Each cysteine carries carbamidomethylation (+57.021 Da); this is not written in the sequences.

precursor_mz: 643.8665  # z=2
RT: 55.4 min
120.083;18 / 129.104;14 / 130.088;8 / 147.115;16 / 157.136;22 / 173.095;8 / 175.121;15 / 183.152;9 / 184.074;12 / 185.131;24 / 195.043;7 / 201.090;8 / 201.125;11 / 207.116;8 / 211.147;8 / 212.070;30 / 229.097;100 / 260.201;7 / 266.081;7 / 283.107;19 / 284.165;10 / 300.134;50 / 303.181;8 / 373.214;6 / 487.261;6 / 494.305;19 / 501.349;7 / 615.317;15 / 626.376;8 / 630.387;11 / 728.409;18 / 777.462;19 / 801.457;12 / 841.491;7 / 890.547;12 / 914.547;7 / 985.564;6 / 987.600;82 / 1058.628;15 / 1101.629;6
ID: NNAPLFEQIIK
Reliability: firm, 99%
Calculated mass: 1285.7030 Da
Error: +12.0 ppm
Cleavages seen: 8 of 10
Protein: GntR family transcriptional regulator (ytrA, A0A1D2K9I9)
Species: Brochothrix thermosphacta
Observed mass: 1285.718 Da
Residues the ladder does not order: Q8-I9
Annotation:
229.097: b2+
987.600: y8+
300.134: b3+
212.070: b2-NH3+
777.462: y6+
494.305: y8++
283.107: b3-NH3+
120.083: imm F
728.409: internal PLFEQI
147.115: y1+
129.104: y1-H2O+
890.547: y7+
630.387: y5+
183.152: internal PL-CO
130.088: y1-NH3+
211.147: internal PL
260.201: y2+
501.349: y4+
487.261: internal PLFE

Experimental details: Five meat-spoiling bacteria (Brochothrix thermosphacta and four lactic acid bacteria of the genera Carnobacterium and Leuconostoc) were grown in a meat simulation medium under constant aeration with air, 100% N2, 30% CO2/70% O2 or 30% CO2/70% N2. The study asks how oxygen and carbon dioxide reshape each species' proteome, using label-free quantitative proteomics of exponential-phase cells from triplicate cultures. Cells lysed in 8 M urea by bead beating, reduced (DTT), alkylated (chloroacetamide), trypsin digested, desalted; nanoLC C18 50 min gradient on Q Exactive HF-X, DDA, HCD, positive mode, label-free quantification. Recorded for this sample: material: bacterial cells; medium: meat simulation medium; time: exponential growth phase. The sample was digested using trypsin. Fragmentation was carried out by HCD, with Q Exactive HF-X as the instrument.